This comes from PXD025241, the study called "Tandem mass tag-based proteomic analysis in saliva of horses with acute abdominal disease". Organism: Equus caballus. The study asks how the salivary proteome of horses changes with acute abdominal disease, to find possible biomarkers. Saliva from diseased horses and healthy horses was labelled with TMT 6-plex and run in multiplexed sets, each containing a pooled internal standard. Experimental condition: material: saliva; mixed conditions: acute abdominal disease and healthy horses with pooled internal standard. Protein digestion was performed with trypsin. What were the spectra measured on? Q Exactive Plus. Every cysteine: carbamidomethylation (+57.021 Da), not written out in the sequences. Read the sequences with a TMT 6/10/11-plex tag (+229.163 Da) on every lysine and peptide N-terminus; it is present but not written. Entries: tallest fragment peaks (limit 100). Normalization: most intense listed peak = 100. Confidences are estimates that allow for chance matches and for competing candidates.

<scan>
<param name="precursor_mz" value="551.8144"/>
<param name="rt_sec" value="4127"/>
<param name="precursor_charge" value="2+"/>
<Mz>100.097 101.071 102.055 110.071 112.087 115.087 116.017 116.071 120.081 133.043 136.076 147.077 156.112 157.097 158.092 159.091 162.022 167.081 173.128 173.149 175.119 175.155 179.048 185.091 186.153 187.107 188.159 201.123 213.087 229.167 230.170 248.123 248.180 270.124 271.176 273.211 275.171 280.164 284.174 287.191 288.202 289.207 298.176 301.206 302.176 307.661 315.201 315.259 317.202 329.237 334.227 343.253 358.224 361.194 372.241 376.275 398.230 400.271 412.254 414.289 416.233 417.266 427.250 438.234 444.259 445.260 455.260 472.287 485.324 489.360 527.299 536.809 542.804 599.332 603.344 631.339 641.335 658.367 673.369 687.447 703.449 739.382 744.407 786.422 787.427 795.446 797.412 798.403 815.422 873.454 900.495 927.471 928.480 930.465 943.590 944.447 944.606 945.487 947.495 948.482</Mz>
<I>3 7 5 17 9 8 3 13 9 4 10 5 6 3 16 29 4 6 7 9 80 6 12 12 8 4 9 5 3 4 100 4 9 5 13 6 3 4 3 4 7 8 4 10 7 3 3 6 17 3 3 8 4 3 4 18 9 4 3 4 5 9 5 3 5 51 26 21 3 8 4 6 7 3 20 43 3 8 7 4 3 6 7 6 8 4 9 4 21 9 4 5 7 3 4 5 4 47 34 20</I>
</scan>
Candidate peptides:
- SQWPSIR 0.95
Modifications: only the fixed ones; Chemical formula: C47[13C]4H80N13[15N]O13; Theoretical neutral mass: 1101.6134 Da; Precursor mass error: +0.8 ppm; Bond coverage: 5 of 6; Source protein: Deoxyribonuclease-1 (DNASE1, Q4AEE3); Measured neutral mass: 1101.614 Da; Specificity: one end was not made by the enzyme
Annotation:
175.119,y1
288.202,y2
472.287,y4
658.367,y5
786.422,y6
317.202,b1
445.260,b2
631.339,b3
815.422,b5
158.092,y1-NH3
271.176,y2-NH3
455.260,y4-NH3
641.335,y5-NH3
427.250,b2-H2O
797.412,b5-H2O
798.403,b5-NH3
289.207,a1
417.266,a2
603.344,a3
787.427,a5
542.804,precursor-H2O++
280.164,PSI-H2O internal
298.176,PSI internal
101.071,immonium Q
112.087,immonium R-NH3
159.091,immonium W
230.170,cleaved tag